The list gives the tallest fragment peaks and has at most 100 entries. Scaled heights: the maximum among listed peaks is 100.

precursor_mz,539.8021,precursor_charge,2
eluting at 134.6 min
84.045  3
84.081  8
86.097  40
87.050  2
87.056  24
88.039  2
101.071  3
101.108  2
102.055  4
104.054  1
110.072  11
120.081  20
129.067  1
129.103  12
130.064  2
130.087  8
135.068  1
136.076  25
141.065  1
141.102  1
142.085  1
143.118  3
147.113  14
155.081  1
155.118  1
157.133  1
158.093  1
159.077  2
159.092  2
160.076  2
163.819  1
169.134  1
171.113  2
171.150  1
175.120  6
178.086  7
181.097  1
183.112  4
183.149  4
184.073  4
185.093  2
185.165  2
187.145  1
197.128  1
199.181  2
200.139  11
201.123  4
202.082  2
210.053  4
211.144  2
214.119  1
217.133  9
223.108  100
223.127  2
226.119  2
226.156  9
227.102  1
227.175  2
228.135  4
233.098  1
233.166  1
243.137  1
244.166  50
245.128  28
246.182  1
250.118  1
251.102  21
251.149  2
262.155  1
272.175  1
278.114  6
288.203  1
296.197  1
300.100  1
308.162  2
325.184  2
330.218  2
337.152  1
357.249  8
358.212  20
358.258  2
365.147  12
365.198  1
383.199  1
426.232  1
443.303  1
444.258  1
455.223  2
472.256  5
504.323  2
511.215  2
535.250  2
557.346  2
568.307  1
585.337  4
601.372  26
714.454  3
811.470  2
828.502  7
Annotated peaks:
147.11,y(1) +K
244.17,y(2) +P
357.25,y(3) +L
504.32,y(4) +F
601.37,y(5) +P
714.45,y(6) +I
828.50,y(7) +N
251.10,b(2) +SY
365.15,b(3) +N
129.10,y(1)-H2O
130.09,y(1)-NH3
226.16,y(2)-H2O
811.47,y(7)-NH3
223.11,a(2)
337.15,a(3)
183.15,int. IP-CO
200.14,int. NI-CO
211.14,int. IP
217.13,int. PF-CO
228.14,int. NI
245.13,int. PF
250.12,int. YN-CO
278.11,int. YN
325.18,int. NIP
358.21,int. IPF
472.26,int. NIPF
84.08,imm K-NH3
86.10,imm L/I
87.06,imm N
101.11,imm K
120.08,imm F
136.08,imm Y
Sequence: SYNIPFLPK (confidence 99%)
Protein: Putative phospholipase B-like 3 (Y54F10AM.8, Q9BL07)
Position in protein: 406-414
Neutral mass: 1077.590 Da
Cleavage: one end was not made by the enzyme
Stretches of unproven order: S1-Y2

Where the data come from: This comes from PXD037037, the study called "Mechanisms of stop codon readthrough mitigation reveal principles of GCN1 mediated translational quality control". Organisms in this study: Caenorhabditis elegans and Homo sapiens. Protease for the digest: trypsin. Instrument: Q Exactive HF, HCD.